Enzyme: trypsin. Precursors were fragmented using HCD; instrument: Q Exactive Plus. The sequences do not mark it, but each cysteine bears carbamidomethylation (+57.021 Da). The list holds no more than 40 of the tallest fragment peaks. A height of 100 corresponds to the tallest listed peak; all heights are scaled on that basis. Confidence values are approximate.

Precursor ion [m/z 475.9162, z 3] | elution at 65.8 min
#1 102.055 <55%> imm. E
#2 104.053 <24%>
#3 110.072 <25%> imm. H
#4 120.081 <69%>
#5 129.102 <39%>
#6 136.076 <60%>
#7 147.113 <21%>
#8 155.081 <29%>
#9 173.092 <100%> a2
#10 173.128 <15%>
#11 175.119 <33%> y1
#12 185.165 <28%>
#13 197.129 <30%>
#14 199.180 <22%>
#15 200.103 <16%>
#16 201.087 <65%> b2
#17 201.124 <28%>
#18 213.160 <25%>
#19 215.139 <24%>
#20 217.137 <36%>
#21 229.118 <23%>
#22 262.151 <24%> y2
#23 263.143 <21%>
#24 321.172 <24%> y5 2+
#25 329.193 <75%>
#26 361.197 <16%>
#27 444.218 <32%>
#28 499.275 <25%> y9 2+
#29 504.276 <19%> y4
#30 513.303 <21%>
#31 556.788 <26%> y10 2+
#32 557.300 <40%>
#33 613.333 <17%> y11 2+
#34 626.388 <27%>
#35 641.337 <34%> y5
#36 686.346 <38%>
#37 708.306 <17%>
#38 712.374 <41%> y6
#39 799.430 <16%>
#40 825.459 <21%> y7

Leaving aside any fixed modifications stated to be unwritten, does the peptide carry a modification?
No.

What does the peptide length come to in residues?
13 residues.

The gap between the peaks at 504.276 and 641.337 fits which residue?
The gap comes to 137.061. The residue that fits is histidine (H), residue mass 137.059.

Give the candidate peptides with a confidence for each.
1. AELDTALAHLESR | 0.99
Likely co-fragmented peptide: KSPSLLLELDGPR [z=3] - y3 329.193, y4 444.218, b5 513.303, y5 557.300, b6 626.388, y6 686.346, y7 799.430